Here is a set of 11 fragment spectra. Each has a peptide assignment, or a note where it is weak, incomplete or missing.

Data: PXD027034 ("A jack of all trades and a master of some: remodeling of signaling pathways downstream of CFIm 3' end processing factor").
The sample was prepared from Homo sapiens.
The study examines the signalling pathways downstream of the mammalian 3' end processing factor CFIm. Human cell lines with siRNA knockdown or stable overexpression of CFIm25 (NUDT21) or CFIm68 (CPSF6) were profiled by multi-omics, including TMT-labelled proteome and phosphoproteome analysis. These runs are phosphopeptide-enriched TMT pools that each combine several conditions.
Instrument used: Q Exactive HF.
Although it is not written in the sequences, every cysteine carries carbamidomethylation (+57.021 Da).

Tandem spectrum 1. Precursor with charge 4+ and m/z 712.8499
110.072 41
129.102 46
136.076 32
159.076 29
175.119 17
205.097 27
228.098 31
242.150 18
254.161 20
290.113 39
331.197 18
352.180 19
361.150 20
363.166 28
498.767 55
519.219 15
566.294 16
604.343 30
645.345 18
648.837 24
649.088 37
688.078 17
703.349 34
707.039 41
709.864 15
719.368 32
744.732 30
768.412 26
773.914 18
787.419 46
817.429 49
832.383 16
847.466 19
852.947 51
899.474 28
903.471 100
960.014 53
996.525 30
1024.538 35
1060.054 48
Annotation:
- 136.076: imm. Y
- 159.076: b2
- 175.119: y1
- 228.098: b3-H3PO4
- 242.150: int. GAL
- 519.219: b6-H3PO4
- 604.343: y6
- 645.345: y12²⁺
- 707.039: y20³⁺
- 709.864: y13²⁺
- 719.368: y7
- 744.732: y21³⁺
- 768.412: y22³⁺
- 773.914: y14²⁺
- 787.419: y23³⁺
- 817.429: y15²⁺
- 832.383: b9-H3PO4
- 847.466: y8
- 852.947: y16²⁺
- 903.471: y17²⁺
- 960.014: y18²⁺
- 1024.538: y19²⁺
- 1060.054: y20²⁺
Sequence: TGS[Phospho]YGALAEITASKEGQKEKDTAGVTR
Posterior probability: 0.90
Competing matches: T[Phospho]GSYGALAEITASKEGQKEKDTAGVTR (prob. 0.05)
Calculated monoisotopic mass: 2847.3651 Da
Bonds covered: 17 of 26
Observed mass: 2847.370 Da

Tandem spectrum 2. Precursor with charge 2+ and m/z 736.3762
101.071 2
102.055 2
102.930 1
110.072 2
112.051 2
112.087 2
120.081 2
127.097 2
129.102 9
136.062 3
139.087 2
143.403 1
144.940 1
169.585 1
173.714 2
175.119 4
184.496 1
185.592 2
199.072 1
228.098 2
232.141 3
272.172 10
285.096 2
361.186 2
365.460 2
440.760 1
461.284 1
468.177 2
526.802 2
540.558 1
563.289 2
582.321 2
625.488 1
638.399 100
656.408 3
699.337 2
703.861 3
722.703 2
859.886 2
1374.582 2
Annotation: -
Sequence: unassigned
Observed mass: 1470.738 Da

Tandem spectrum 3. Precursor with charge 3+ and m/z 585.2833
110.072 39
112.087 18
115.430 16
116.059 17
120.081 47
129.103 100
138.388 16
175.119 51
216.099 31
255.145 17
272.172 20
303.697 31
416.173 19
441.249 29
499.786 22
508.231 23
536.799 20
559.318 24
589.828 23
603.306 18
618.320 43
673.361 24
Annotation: -
Sequence: no confident match
Observed mass: 1752.828 Da

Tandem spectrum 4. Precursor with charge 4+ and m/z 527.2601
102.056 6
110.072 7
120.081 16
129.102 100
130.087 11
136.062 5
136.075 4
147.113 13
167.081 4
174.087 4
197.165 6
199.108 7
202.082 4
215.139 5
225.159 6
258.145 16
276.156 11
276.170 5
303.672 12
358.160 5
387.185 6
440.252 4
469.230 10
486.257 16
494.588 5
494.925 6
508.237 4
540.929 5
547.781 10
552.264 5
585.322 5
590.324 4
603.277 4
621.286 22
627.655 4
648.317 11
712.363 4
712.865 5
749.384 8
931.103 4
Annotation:
- 102.056: imm. E
- 120.081: imm. F
- 129.102: y1-H2O
- 130.087: y1-NH3
- 147.113: y1
- 174.087: int. NS-CO
- 199.108: int. PT
- 202.082: int. NS
- 225.159: b2-NH3
- 258.145: y2-H2O
- 276.156: y2
- 276.170: int. FK
- 358.160: int. LED
- 387.185: y3-H2O
- 469.230: b4-NH3
- 486.257: b4
- 540.929: y13³⁺
- 552.264: y4
- 585.322: b5
- 621.286: y5-H3PO4
- 648.317: y11-H3PO4²⁺
- 712.363: y12-H3PO4²⁺
- 712.865: y12-H3PO4²⁺ iso1
- 749.384: y6-H3PO4
Sequence: KLEDVKNSPTFKS[Phospho]FEEK
Posterior probability: 0.90
Competing matches: KLEDVKNS[Phospho]PTFKSFEEK (prob. 0.05)
Calculated monoisotopic mass: 2105.0082 Da
Bonds covered: 5 of 16
Observed mass: 2105.011 Da

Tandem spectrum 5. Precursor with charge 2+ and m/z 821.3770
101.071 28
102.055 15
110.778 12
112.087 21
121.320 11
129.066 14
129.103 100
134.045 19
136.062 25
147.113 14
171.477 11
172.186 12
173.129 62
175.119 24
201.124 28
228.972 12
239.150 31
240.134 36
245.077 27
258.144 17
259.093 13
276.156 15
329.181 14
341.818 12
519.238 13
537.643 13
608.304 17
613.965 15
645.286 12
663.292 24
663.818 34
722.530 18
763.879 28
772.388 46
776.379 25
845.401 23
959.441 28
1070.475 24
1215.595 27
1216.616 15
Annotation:
- 101.071: imm. Q
- 102.055: imm. E
- 129.103: y1-H2O
- 147.113: y1
- 173.129: a2
- 201.124: b2
- 258.144: y2-H2O
- 276.156: y2
- 329.181: b3
- 519.238: y4
- 608.304: y11-H3PO4²⁺
- 645.286: y6-H2O
- 663.292: y6
- 772.388: p-H3PO4²⁺
- 776.379: y7
- 845.401: y8-H3PO4
- 959.441: y9-H3PO4
- 1215.595: y11-H3PO4
- 1216.616: y11-H3PO4 iso1
Sequence: SIQKQNS[Phospho]LGSNEEK
Posterior probability: 0.95
Competing matches: -
Calculated monoisotopic mass: 1640.7407 Da
Bonds covered: 7 of 13
Observed mass: 1640.739 Da

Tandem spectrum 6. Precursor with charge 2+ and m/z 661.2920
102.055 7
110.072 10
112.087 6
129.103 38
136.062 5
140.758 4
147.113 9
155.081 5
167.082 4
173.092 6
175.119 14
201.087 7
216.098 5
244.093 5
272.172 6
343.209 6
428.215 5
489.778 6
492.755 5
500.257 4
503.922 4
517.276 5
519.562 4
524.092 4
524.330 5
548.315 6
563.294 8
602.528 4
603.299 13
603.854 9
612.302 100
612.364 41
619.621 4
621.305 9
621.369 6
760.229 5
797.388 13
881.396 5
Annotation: -
Sequence: not identified
Observed mass: 1320.569 Da

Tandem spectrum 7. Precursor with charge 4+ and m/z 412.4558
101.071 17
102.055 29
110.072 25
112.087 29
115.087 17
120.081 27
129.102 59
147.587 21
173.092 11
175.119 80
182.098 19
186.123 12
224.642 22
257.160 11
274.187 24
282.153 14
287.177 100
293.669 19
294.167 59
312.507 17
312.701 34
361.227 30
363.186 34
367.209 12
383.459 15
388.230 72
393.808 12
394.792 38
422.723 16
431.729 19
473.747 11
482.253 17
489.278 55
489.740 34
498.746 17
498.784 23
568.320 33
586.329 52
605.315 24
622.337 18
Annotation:
- 102.055: imm. E
- 110.072: imm. H
- 112.087: imm. R-NH3
- 147.587: b2²⁺
- 175.119: y1
- 182.098: b3-H3PO4²⁺
- 257.160: y2-NH3
- 274.187: y2
- 293.669: y5²⁺
- 294.167: b2
- 363.186: b3-H3PO4
- 367.209: b6-H3PO4²⁺
- 388.230: y3
- 431.729: b7-H3PO4²⁺
- 482.253: b8-H3PO4²⁺
- 489.278: y4
- 568.320: y5-H2O
- 586.329: y5
- 605.315: b5-H3PO4
Sequence: RHS[Phospho]IEKETPTNVR
Posterior probability: 0.98
Competing matches: -
Calculated monoisotopic mass: 1645.7937 Da
Bonds covered: 6 of 12
Observed mass: 1645.794 Da

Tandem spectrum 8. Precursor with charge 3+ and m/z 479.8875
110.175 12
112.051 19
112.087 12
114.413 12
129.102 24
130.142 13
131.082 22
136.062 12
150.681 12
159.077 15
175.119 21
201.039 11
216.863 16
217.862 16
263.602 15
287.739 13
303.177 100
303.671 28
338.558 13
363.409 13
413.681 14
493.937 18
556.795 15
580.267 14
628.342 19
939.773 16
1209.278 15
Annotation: -
Sequence: not identified
Observed mass: 1436.641 Da

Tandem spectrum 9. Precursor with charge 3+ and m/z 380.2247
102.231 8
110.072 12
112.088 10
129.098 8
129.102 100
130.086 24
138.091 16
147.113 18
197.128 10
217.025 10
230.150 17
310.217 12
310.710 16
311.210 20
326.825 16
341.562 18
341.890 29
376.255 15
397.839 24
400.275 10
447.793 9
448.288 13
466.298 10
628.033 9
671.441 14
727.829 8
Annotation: -
Sequence: unidentified
Observed mass: 1137.652 Da

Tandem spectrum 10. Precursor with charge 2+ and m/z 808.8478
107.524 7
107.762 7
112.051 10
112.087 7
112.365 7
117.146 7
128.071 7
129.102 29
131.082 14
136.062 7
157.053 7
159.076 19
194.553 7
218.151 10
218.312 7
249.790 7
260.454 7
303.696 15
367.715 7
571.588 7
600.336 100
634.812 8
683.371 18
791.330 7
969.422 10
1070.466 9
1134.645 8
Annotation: -
Sequence: unidentified
Observed mass: 1615.681 Da

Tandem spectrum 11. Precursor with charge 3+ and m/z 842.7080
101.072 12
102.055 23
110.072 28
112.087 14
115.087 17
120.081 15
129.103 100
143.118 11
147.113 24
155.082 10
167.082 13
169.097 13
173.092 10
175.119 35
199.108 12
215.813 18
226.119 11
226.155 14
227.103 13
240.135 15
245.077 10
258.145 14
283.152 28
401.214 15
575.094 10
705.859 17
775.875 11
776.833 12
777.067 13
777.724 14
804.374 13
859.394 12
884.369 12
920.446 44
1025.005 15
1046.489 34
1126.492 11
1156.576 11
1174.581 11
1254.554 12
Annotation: -
Sequence: no reliable match
Observed mass: 2525.102 Da